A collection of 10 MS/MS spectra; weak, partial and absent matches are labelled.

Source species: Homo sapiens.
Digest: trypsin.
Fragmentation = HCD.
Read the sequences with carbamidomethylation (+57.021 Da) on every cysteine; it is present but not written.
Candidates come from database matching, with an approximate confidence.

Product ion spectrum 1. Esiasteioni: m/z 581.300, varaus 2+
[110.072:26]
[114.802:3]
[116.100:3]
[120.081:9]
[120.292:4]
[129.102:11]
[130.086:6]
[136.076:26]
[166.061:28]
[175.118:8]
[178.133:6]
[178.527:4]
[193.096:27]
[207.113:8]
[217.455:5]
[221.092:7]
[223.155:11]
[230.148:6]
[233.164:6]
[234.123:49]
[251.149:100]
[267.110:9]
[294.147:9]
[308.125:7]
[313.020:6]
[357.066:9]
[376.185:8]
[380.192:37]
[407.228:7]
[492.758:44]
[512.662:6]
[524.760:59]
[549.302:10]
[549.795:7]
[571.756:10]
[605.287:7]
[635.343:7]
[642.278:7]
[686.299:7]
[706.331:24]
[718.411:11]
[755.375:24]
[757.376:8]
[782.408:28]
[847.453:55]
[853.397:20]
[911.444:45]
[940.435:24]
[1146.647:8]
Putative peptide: LHEFVEIM[+15.9949]K, probability 0.99
Modifications: oxidation on M8
Molecular formula: C53H84N12O15S
Calculated monoisotopic mass: 1160.5900 Da
Matched intensity: 61%
From protein: Testis-expressed protein 35 (TEX35, Q5T0J7)
Taxon: Homo sapiens
Fragment assignments:
mz,ion
110.072,imm. H
120.081,imm. F
129.102,y1-H2O
130.086,y1-NH3
223.155,a2
230.148,y2-CH4SO
251.149,b2
267.110,internal-HE
294.147,y2
376.185,internal-EFV
380.192,b3
407.228,y3
492.758,y8-CH4SO²⁺
524.760,y8²⁺
549.302,parent-CH4SO²⁺
635.343,y5
718.411,y6-CH4SO
755.375,b6
782.408,y6
847.453,y7-CH4SO
911.444,y7

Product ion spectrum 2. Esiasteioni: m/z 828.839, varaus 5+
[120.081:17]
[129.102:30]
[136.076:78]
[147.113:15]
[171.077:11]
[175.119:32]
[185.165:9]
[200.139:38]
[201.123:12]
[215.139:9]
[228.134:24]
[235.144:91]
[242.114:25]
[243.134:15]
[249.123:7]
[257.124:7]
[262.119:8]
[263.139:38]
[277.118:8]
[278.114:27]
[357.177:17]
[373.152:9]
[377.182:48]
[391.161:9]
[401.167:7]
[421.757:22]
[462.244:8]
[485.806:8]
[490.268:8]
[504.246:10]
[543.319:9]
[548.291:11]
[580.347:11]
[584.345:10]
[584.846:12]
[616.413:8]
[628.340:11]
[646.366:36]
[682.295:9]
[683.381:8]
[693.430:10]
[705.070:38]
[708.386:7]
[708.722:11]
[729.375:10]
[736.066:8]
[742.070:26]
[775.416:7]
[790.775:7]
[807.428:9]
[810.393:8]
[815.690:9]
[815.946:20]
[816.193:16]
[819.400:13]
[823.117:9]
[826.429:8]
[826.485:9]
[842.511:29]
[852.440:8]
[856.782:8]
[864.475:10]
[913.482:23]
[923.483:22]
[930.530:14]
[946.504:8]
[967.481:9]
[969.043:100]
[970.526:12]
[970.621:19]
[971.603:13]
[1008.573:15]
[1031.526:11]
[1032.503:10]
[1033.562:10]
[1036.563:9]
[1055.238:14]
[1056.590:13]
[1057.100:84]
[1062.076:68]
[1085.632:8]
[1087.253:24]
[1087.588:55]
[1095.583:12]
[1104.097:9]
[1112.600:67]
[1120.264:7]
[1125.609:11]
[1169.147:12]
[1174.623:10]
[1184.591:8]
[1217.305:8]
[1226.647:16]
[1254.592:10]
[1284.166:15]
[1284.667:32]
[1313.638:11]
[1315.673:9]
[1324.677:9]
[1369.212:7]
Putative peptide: VYNIEFNPPKTVGIDDLTGEPLIQREDDKPETVIKR picked at isotope +1, probability 0.85 / VYNIEFN[+0.9840]PPKTVGIDDLTGEPLIQREDDKPETVIKR, probability 0.05
Either deamidation, or the instrument picked a heavier isotope.
Modifications: none
Molecular formula: C184H296N48O60
Calculated monoisotopic mass: 4138.1586 Da
Matched intensity: 60%
From protein: GTP:AMP phosphotransferase AK3, mitochondrial (AK3, Q9UIJ7)
Taxon: Homo sapiens
Fragment assignments (first sequence):
mz,ion
120.081,imm. F
136.076,imm. Y
175.119,y1
200.139,y3-NH3²⁺
201.123,internal-TV
215.139,internal-LT
228.134,internal-NI
235.144,a2
243.134,internal-IE
249.123,internal-EF-CO
262.119,internal-FN
263.139,b2
277.118,internal-EF
278.114,internal-YN
357.177,internal-NIE
373.152,internal-EFN-H2O
377.182,b3
391.161,internal-EFN
401.167,internal-GIDD
421.757,y7²⁺
485.806,y8²⁺
490.268,b4
504.246,internal-NIEF
543.319,y9²⁺
580.347,internal-PPKTVG
616.413,y5
646.366,y16³⁺
708.386,y18³⁺
708.722,y18³⁺ iso1
742.070,y19³⁺
807.428,y13²⁺
842.511,y7
969.043,y16²⁺
1033.562,y17²⁺
1062.076,y18²⁺
1085.632,y9
1087.253,y29³⁺
1087.588,y29³⁺ iso1
1112.600,y19²⁺
1169.147,y20²⁺
1217.305,y32³⁺
1226.647,y21²⁺
1284.166,y22²⁺
1284.667,y22²⁺ iso1
1369.212,y24²⁺

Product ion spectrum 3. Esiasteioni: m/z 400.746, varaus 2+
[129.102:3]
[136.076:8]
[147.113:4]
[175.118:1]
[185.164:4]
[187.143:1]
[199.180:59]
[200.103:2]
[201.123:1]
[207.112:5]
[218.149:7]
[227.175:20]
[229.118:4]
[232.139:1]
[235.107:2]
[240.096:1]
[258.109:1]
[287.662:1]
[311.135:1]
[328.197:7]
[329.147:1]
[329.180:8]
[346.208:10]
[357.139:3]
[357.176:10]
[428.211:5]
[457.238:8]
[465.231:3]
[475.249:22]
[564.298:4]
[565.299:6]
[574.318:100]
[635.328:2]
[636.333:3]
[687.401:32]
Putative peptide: LLVEQAK, probability 0.99
Modifications: none
Molecular formula: C36H65N9O11
Calculated monoisotopic mass: 799.4804 Da
Matched intensity: 88%
From protein: Dual E2 ubiquitin-conjugating enzyme/E3 ubiquitin-protein ligase BIRC6 (BIRC6, Q9NR09)
Taxon: Homo sapiens
Fragment assignments:
mz,ion
129.102,y1-H2O
147.113,y1
199.180,a2
200.103,internal-QA
201.123,y2-NH3
218.149,y2
227.175,b2
229.118,internal-VE
240.096,internal-EQ-H2O
258.109,internal-EQ
287.662,y5²⁺
311.135,internal-EQA-H2O
328.197,y3-H2O
329.147,internal-EQA
329.180,y3-NH3
346.208,y3
357.176,internal-VEQ
428.211,internal-VEQA
457.238,y4-H2O
475.249,y4
574.318,y5
687.401,y6

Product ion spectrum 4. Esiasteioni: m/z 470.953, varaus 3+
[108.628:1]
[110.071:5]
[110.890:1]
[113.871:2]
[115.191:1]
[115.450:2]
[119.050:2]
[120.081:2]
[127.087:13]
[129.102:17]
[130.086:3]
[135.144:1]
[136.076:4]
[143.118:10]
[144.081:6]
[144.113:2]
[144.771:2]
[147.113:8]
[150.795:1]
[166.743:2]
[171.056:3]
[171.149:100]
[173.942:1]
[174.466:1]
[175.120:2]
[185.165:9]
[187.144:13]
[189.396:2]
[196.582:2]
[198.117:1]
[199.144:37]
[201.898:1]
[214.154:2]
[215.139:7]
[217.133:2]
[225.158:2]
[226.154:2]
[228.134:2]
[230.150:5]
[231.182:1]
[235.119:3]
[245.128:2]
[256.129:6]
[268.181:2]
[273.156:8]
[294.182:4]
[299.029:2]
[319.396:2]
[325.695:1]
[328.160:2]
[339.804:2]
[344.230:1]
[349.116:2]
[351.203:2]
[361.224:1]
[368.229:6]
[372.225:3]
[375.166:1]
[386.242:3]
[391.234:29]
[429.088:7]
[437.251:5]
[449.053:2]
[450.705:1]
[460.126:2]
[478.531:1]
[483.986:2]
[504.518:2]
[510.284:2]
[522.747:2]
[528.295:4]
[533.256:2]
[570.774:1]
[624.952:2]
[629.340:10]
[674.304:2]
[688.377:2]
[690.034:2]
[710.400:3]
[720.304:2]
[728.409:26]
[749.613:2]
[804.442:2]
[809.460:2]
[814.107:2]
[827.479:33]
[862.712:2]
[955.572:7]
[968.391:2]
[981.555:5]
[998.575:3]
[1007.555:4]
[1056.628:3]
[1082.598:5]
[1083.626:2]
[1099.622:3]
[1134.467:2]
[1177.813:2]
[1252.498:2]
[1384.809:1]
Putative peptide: [+43.0058]-VVITKVVTHPFK, probability 0.75 / VVITK[+43.0058]VVTHPFK, probability 0.25
The site of the modification is ambiguous.
From protein: NADPH oxidase 2 (CYBB, P04839)
Taxon: Homo sapiens
Fragment assignments (first sequence):
mz,ion
110.071,imm. H
120.081,imm. F
129.102,y1-H2O
130.086,y1-NH3
147.113,y1
214.154,a2
294.182,y2
391.234,y3
437.251,internal-VVTH
510.284,y4-H2O
528.295,y4
629.340,y5
710.400,y6-H2O
728.409,y6
809.460,y7-H2O
827.479,y7
955.572,y8
1056.628,y9

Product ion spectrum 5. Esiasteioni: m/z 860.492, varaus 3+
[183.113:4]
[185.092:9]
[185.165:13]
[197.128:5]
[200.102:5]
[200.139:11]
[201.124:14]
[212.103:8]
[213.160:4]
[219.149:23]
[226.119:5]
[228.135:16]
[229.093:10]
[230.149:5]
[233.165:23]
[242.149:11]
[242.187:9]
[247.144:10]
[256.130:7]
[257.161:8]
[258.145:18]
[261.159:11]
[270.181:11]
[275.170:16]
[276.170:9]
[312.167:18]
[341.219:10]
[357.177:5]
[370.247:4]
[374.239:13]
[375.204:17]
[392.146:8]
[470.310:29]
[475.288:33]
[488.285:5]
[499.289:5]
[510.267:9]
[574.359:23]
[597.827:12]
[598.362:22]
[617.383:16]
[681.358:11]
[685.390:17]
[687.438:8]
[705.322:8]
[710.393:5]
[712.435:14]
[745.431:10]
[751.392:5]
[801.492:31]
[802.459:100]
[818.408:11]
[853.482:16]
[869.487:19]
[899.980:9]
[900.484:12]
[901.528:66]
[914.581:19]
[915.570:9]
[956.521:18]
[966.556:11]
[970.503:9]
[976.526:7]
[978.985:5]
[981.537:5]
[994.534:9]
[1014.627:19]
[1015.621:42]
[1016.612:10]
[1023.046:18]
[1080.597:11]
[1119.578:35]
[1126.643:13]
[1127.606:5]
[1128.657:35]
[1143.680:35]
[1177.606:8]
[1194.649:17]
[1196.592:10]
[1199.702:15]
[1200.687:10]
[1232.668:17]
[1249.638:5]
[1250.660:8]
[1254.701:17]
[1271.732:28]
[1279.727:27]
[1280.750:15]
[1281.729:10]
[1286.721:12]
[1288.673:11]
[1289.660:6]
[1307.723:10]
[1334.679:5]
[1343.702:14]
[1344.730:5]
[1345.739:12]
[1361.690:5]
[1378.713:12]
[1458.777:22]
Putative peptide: LKQEVSPALNNLQQTLNIVTVQK picked at isotope +1, probability 0.90
Modifications: none
Molecular formula: C113H196N32O36
Calculated monoisotopic mass: 2577.4490 Da
Matched intensity: 33%
From protein: Laminin subunit alpha-3 (LAMA3, Q16787)
Taxon: Homo sapiens
Fragment assignments:
mz,ion
242.187,b2
256.130,internal-SPA
257.161,y2-H2O
258.145,y2-NH3
275.170,y2
341.219,internal-LNI
357.177,internal-QEV
370.247,b3
374.239,y3
475.288,y4
499.289,b4
510.267,internal-PALNN
574.359,y5
597.827,b11²⁺
598.362,b5
685.390,b6
687.438,y6
801.492,y7
853.482,b8
914.581,y8
966.556,b9
994.534,b18-NH3²⁺
1015.621,y9
1080.597,b10
1126.643,y10-NH3
1143.680,y10
1177.606,b11-NH3
1194.649,b11
1254.701,y11-NH3
1271.732,y11
1307.723,b12

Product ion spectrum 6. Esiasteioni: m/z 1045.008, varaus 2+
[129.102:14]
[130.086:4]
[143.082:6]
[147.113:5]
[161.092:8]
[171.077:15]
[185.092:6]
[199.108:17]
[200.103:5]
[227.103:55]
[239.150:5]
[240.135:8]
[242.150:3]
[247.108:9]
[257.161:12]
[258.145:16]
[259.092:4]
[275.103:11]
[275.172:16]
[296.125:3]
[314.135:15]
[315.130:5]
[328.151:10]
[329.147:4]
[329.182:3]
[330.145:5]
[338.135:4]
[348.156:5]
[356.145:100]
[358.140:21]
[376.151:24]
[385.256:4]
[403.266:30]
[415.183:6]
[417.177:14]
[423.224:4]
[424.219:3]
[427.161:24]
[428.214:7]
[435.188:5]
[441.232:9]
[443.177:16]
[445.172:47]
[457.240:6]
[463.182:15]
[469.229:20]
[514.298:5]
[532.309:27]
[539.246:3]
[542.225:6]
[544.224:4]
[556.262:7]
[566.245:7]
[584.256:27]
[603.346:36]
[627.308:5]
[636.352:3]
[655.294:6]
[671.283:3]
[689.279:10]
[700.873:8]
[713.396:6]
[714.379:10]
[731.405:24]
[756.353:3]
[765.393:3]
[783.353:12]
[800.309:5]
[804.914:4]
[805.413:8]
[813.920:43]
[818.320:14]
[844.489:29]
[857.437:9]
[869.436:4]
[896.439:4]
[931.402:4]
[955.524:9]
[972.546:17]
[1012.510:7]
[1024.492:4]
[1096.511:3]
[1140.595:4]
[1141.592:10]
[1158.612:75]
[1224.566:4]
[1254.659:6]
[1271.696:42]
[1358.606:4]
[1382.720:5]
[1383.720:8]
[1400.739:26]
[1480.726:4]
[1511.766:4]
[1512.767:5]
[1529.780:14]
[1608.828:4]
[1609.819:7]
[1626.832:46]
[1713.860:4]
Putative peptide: [-17.0265]-QYTSPEEIDAQLQAEKQK, probability 0.99
Modifications: cyclisation to pyroglutamate on the N-terminus
Molecular formula: C90H141N23O34
Calculated monoisotopic mass: 2088.0011 Da
Matched intensity: 85%
From protein: 28 kDa heat- and acid-stable phosphoprotein (PDAP1, Q13442)
Taxon: Homo sapiens
Fragment assignments:
mz,ion
129.102,y1-H2O
130.086,y1-NH3
147.113,y1
185.092,internal-SP
199.108,internal-PE-CO
200.103,internal-AQ
227.103,internal-PE
242.150,internal-QL
247.108,a2
257.161,y2-H2O
258.145,y2-NH3
259.092,internal-EE
275.103,b2
275.172,y2
296.125,internal-SPE-H2O
314.135,internal-SPE
315.130,internal-DAQ
329.147,internal-QAE
329.182,internal-AEK
338.135,internal-PEE-H2O
348.156,a3
356.145,internal-PEE
358.140,b3-H2O
376.151,b3
385.256,y3-H2O
403.266,y3
415.183,internal-TSPE
428.214,internal-IDAQ
435.188,a4
443.177,internal-SPEE
445.172,b4-H2O
457.240,internal-QAEK
463.182,b4
469.229,internal-PEEI
514.298,y4-H2O
532.309,y4
542.225,b5-H2O
584.256,internal-PEEID
603.346,y5
636.352,y11²⁺
655.294,internal-PEEIDA
689.279,b6
700.873,y12²⁺
713.396,y6-H2O
714.379,y6-NH3
731.405,y6
765.393,y13²⁺
800.309,b7-H2O
804.914,y14-H2O²⁺
805.413,y14-NH3²⁺
813.920,y14²⁺
818.320,b7
844.489,y7
857.437,y15²⁺
931.402,b8
955.524,y8-NH3
972.546,y8
1140.595,y10-H2O
1141.592,y10-NH3
1158.612,y10
1254.659,y11-NH3
1271.696,y11
1358.606,b12
1382.720,y12-H2O
1383.720,y12-NH3
1400.739,y12
1511.766,y13-H2O
1512.767,y13-NH3
1529.780,y13
1608.828,y14-H2O
1609.819,y14-NH3
1626.832,y14
1713.860,y15

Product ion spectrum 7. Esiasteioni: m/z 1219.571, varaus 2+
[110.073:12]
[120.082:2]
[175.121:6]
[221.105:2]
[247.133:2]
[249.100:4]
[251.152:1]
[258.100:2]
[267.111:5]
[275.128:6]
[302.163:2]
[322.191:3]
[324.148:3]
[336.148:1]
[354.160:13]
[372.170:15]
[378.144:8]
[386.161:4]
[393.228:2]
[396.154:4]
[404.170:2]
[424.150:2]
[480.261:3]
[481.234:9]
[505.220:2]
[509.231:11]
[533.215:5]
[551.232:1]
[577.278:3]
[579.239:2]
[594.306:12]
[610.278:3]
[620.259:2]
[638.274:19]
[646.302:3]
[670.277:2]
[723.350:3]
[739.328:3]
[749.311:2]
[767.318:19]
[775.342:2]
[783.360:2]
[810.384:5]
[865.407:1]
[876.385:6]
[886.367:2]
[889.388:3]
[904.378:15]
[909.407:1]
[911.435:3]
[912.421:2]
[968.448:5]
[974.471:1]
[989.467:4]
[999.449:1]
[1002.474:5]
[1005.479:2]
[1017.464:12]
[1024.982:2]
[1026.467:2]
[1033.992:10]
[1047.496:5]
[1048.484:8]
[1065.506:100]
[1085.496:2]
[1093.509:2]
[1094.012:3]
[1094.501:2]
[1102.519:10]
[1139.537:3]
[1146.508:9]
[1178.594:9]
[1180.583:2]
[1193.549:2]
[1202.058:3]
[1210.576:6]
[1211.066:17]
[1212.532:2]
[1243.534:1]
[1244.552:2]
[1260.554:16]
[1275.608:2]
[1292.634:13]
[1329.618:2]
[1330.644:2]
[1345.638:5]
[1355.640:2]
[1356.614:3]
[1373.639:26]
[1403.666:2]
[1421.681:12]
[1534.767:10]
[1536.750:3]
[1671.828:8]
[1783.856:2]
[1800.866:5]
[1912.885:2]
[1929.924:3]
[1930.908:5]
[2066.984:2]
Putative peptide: SFHHEEHLENIPGTSENSAFR, probability 0.99
Modifications: none
Molecular formula: C105H152N32O36
Calculated monoisotopic mass: 2437.1047 Da
Matched intensity: 88%
From protein: Bone morphogenetic protein 4 (BMP4, P12644)
Taxon: Homo sapiens
Fragment assignments:
mz,ion
110.073,imm. H
120.082,imm. F
175.121,y1
247.133,internal-HH-CO
249.100,internal-HE-H2O
251.152,internal-HL
267.111,internal-HE
275.128,internal-HH
322.191,y2
354.160,b3-H2O
372.170,b3
378.144,internal-HEE-H2O
386.161,internal-HHE-H2O
393.228,y3
396.154,internal-HEE
404.170,internal-HHE
480.261,y4
481.234,a4
509.231,b4
533.215,internal-HHEE
577.278,y5-NH3
594.306,y5
610.278,a5
620.259,b5-H2O
638.274,b5
723.350,y6
739.328,a6
749.311,b6-H2O
767.318,b6
810.384,y7
876.385,a7
886.367,b7-H2O
904.378,b7
911.435,y8
968.448,y9
989.467,a8
999.449,b8-H2O
1017.464,b8
1024.982,y18-H2O²⁺
1033.992,y18²⁺
1047.496,y10-H2O
1048.484,y10-NH3
1065.506,y10
1093.509,y19-H2O²⁺
1094.012,y19-NH3²⁺
1102.519,y19²⁺
1146.508,b9
1178.594,y11
1210.576,parent-H2O²⁺
1211.066,parent-NH3²⁺
1243.534,b10-NH3
1260.554,b10
1275.608,y12-NH3
1292.634,y12
1345.638,a11
1356.614,b11-NH3
1373.639,b11
1403.666,y13-H2O
1421.681,y13
1534.767,y14
1671.828,y15
1783.856,y16-NH3
1800.866,y16
1912.885,y17-NH3
1929.924,y17
2066.984,y18

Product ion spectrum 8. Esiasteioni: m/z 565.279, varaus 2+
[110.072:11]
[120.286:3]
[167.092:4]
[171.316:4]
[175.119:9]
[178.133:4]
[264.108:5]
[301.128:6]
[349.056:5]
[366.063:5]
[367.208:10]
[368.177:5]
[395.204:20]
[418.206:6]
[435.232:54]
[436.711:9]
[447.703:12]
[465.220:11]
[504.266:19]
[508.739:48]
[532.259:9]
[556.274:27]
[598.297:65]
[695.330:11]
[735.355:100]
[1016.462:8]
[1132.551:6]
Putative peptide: ISGHHYPYR, probability 0.99
Modifications: none
Molecular formula: C52H72N16O13
Calculated monoisotopic mass: 1128.5465 Da
Matched intensity: 90%
From protein: V-set and immunoglobulin domain-containing protein 8 (VSIG8, P0DPA2)
Taxon: Homo sapiens
Fragment assignments:
mz,ion
110.072,imm. H
175.119,y1
301.128,internal-HY
367.208,a4
368.177,y5²⁺
395.204,b4
418.206,y3-NH3
435.232,y3
436.711,y6²⁺
465.220,y7²⁺
504.266,a5
508.739,y8²⁺
532.259,b5
556.274,parent-H2O²⁺
598.297,y4
695.330,b6
735.355,y5
1016.462,y8

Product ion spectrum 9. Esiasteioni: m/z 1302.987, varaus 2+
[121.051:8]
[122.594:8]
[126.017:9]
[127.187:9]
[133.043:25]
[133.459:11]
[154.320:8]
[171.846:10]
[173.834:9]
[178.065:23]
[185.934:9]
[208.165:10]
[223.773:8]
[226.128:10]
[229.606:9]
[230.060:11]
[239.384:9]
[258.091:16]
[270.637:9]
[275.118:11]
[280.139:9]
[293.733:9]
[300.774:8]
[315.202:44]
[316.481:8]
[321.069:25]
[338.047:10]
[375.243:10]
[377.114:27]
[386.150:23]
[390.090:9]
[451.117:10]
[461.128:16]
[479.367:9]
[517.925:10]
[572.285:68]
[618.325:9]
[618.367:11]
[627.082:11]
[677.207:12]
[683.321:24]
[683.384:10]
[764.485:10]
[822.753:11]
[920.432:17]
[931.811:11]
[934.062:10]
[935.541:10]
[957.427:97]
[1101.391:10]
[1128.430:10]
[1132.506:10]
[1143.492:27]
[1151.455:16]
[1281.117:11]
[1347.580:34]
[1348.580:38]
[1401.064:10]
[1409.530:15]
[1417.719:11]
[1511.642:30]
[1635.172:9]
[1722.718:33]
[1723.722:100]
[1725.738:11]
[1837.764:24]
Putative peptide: SECCCANPDYGFGEPCQPCPAK picked at isotope +1, probability 0.45 / SECCCAN[+0.9840]PDYGFGEPCQPCPAK, probability 0.45
Either deamidation, or the instrument picked a heavier isotope.
From protein: Fibrillin-2 (FBN2, P35556)
Taxon: Homo sapiens
Fragment assignments (first sequence):
mz,ion
133.043,imm. C(cam)
315.202,y3
377.114,b3
386.150,internal-PCQ
572.285,y5
683.321,y6-NH3
957.427,y8
1143.492,y10
1347.580,y12
1348.580,y12 iso1
1722.718,y15
1723.722,y15 iso1

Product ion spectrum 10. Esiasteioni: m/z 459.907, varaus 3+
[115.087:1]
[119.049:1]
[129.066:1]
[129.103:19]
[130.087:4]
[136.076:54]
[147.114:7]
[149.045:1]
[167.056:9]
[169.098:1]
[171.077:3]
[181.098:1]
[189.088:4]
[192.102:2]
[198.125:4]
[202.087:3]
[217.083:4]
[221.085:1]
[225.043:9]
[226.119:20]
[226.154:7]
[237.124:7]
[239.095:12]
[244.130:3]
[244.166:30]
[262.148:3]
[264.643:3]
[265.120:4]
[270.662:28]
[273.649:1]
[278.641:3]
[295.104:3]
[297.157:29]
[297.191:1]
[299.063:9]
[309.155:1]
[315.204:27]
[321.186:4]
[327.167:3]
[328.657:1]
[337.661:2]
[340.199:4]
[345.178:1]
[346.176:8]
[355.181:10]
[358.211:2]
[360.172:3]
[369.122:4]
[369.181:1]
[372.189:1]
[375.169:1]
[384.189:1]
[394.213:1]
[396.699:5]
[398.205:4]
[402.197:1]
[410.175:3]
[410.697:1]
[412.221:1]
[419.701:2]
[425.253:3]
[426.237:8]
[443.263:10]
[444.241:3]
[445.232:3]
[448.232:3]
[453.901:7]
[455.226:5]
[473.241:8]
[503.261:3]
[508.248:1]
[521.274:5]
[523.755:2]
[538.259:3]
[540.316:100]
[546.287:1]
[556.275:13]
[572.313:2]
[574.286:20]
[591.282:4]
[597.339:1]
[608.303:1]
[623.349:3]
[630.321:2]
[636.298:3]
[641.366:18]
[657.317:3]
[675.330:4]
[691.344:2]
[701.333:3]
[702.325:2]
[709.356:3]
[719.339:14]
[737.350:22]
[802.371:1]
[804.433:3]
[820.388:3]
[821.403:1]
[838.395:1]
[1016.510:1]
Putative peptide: TDKGATYTPQAPK, probability 0.99
Modifications: none
Molecular formula: C60H96N16O21
Calculated monoisotopic mass: 1376.6936 Da
Matched intensity: 78%
From protein: Pleckstrin homology domain-containing family O member 1 (PLEKHO1, Q53GL0)
Taxon: Homo sapiens
Fragment assignments:
mz,ion
129.066,internal-GA
129.103,y1-H2O
130.087,y1-NH3
136.076,imm. Y
147.114,y1
169.098,internal-AP
189.088,a2
198.125,internal-PQ-CO
217.083,b2
226.119,internal-PQ
226.154,y2-H2O
237.124,b5²⁺
244.130,internal-DK
244.166,y2
262.148,y5-NH3²⁺
265.120,internal-TY
270.662,y5²⁺
278.641,b6-H2O²⁺
297.157,internal-PQA
297.191,y3-H2O
315.204,y3
321.186,y6²⁺
327.167,b3-H2O
345.178,b3
358.211,internal-KGAT
360.172,b7-H2O²⁺
369.181,b7²⁺
372.189,internal-DKGA
384.189,b4-H2O
394.213,internal-PQAP
398.205,internal-TPQA
402.197,b4
410.697,b8-H2O²⁺
419.701,b8²⁺
425.253,y4-H2O
426.237,y4-NH3
443.263,y4
444.241,y8-H2O²⁺
453.901,parent-H2O³⁺
455.226,b5-H2O
473.241,b5
540.316,y5
546.287,a6
556.275,b6-H2O
572.313,y11-H2O²⁺
574.286,b6
623.349,y6-H2O
630.321,y12-NH3²⁺
641.366,y6
709.356,a7
719.339,b7-H2O
737.350,b7
804.433,y7
820.388,b8-H2O
838.395,b8
1016.510,y10-NH3